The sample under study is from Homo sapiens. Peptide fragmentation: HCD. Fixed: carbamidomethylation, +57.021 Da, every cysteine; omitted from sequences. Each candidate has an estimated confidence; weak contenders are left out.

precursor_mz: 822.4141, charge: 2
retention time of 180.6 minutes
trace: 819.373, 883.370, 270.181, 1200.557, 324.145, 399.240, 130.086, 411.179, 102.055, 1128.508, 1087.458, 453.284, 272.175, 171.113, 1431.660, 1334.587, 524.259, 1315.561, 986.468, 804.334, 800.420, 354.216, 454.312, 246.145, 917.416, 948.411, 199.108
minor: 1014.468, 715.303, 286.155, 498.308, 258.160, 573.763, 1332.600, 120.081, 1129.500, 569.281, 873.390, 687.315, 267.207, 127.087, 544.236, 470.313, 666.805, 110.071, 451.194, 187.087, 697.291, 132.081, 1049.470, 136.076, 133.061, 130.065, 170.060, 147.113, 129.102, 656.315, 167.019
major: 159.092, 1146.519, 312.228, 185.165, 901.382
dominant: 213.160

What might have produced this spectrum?
VLVWPTEYSHWIN
Est. probability: 99%

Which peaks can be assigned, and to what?
102.06 (E immonium); 110.07 (H immonium); 133.06 (y1); 136.08 (Y immonium); 159.09 (W immonium); 171.11 (internal-PT-CO); 185.17 (a2); 199.11 (internal-PT); 213.16 (b2); 246.15 (y2); 258.16 (internal-VW-CO); 286.16 (internal-VW); 312.23 (b3); 324.15 (internal-HW); 399.24 (internal-LVW); 411.18 (internal-SHW); 470.31 (a4); 498.31 (b4); 524.26 (internal-SHWI); 569.28 (y4); 573.76 (y9 2+); 656.32 (y5); 666.81 (y10 2+); 715.30 (internal-PTEYSH); 819.37 (y6); 948.41 (y7); 1049.47 (y8); 1128.51 (y9-H2O); 1129.50 (y9-NH3); 1146.52 (y9); 1315.56 (y10-NH3); 1332.60 (y10); 1431.66 (y11)

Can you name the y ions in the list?
y1, y2, y4, y5, y6, y7, y8, y9, y10 and y11.

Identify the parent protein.
UDP-glucuronosyltransferase 2B15 (UGT2B15, P54855), residues 26 to 38; number of other genes with the same peptide: 1.